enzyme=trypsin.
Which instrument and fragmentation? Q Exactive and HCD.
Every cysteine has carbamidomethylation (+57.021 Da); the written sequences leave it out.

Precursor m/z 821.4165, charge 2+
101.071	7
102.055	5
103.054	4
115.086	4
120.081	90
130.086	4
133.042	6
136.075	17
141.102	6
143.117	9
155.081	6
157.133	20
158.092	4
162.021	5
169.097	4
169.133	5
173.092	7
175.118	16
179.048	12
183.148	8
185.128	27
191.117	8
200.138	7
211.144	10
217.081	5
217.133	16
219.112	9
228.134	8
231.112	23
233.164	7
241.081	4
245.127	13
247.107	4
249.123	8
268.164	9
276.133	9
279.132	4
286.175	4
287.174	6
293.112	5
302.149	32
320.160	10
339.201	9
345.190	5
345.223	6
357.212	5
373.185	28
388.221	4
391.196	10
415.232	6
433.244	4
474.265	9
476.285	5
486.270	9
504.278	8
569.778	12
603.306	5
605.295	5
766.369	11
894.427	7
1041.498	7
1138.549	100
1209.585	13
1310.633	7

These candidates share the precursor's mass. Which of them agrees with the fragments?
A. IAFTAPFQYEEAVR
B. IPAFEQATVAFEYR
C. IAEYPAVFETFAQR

A, which is IAFTAPFQYEEAVR.

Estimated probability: 0.99
Peak annotations: 1138.549 y9, 120.081 imm F, 302.149 internal-AFT-H2O, 373.185 internal-PFQ, 185.128 b2, 231.112 internal-FT-H2O, 157.133 a2, 136.075 imm Y, 175.118 y1, 217.133 internal-PF-CO, 1209.585 y10, 245.127 internal-PF, 569.778 y9++, 766.369 y6, 320.160 internal-AFT, 391.196 internal-AFTA, 474.265 y4, 486.270 b5-H2O, 276.133 internal-FQ, 219.112 internal-AF, 249.123 internal-FT, 191.117 internal-AF-CO, 504.278 b5, 894.427 y7, 101.071 imm Q, 173.092 internal-TA, 1041.498 y8, 1310.633 y11, 345.223 y3, 155.081 internal-TA-H2O, 141.102 internal-AP-CO, 415.232 b4-H2O, 603.306 y5, 102.055 imm E, 605.295 y10++, 293.112 internal-YE, 476.285 a5, 158.092 y1-NH3, 433.244 b4, 169.097 internal-AP